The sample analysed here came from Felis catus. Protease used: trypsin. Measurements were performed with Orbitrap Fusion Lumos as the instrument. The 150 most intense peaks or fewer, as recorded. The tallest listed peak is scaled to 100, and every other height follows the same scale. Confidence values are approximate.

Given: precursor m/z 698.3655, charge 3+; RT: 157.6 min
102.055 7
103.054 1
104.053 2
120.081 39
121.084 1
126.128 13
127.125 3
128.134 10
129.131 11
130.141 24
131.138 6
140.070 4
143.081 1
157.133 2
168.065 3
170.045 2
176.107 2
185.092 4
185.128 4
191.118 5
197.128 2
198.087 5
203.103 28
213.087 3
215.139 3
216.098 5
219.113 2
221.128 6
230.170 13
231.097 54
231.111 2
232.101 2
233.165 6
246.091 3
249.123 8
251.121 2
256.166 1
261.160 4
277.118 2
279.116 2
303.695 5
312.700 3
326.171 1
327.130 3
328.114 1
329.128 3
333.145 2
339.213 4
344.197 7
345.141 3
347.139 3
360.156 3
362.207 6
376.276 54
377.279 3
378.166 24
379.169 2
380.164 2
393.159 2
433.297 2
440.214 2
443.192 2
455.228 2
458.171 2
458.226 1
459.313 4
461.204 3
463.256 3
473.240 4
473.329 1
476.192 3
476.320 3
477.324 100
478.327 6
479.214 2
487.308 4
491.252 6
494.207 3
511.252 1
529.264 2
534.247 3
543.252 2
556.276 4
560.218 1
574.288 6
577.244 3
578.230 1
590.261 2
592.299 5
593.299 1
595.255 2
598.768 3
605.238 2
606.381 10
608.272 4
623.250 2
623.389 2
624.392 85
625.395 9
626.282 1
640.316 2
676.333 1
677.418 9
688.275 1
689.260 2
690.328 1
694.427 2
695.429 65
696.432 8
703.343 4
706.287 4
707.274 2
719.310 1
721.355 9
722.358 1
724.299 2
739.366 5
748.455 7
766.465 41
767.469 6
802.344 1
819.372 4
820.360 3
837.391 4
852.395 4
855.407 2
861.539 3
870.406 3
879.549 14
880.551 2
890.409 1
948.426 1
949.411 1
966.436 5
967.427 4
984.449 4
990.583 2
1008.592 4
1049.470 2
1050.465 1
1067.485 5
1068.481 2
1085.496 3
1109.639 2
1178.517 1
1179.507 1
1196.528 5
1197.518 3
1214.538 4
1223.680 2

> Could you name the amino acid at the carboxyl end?
Lysine, written K.

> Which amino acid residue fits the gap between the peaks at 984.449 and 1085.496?
The difference is 101.047, which corresponds to threonine (T), residue mass 101.048.

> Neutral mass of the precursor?
Subtract 1.00728 from the m/z and multiply the result by 3: 2092.075 Da.

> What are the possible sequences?
TEFLTFMNTELAAFTK(tmt), 99%

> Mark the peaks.
102.055 (immonium E); 104.053 (immonium M); 120.081 (immonium F); 121.084 (immonium F iso1); 126.128 (tag reporter); 127.125 (tag reporter); 128.134 (tag reporter); 129.131 (tag reporter); 130.141 (tag reporter); 131.138 (tag reporter); 143.081 (internal AA); 157.133 (internal LA-CO); 185.128 (internal LA); 191.118 (internal AF-CO); 197.128 (internal LT-H2O); 198.087 (internal NT-H2O); 203.103 (a2); 213.087 (b2-H2O); 215.139 (internal LT); 216.098 (internal NT); 219.113 (internal AF); 221.128 (internal TF-CO); 230.170 (intact tag); 231.097 (b2); 231.111 (internal TF-H2O); 232.101 (b2 iso1); 233.165 (internal FL-CO); 246.091 (internal MN); 249.123 (internal TF); 251.121 (internal FM-CO); 256.166 (internal LAA); 261.160 (internal FL); 277.118 (internal EF); 279.116 (internal FM); 303.695 (y3-H2O²⁺); 312.700 (y3²⁺); 327.130 (internal NTE-H2O); 329.128 (internal MNT-H2O); 339.213 (y4-H2O²⁺); 344.197 (internal FLT-H2O); 345.141 (internal NTE); 347.139 (internal MNT); 360.156 (b3-H2O); 362.207 (internal FLT); 376.276 (y1); 377.279 (y1 iso1); 378.166 (b3); 379.169 (b3 iso1); 380.164 (internal TFM); 393.159 (internal FMN); 458.226 (internal NTEL); 459.313 (y2-H2O); 463.256 (a4); 473.240 (b4-H2O); 477.324 (y2); 478.327 (y2 iso1); 491.252 (b4); 494.207 (internal TFMN); 574.288 (b5-H2O); 592.299 (b5); 593.299 (b5 iso1); 606.381 (y3-H2O); 624.392 (y3); 625.395 (y3 iso1); 677.418 (y4-H2O); 695.429 (y4); 696.432 (y4 iso1); 721.355 (b6-H2O); 722.358 (b6-H2O iso1); 739.366 (b6); 748.455 (y5-H2O); 766.465 (y5); 767.469 (y5 iso1); 852.395 (b7-H2O); 861.539 (y6-H2O); 870.406 (b7); 879.549 (y6); 880.551 (y6 iso1); 966.436 (b8-H2O); 967.427 (b8-NH3); 984.449 (b8); 990.583 (y7-H2O); 1008.592 (y7); 1067.485 (b9-H2O); 1068.481 (b9-H2O iso1); 1085.496 (b9); 1109.639 (y8); 1196.528 (b10-H2O); 1214.538 (b10); 1223.680 (y9)

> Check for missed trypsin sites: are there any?
No.

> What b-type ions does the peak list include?
b2, b3, b4, b5, b6, b7, b8, b9 and b10.

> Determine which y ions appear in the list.
y1, y2, y3, y4, y5, y6, y7, y8 and y9.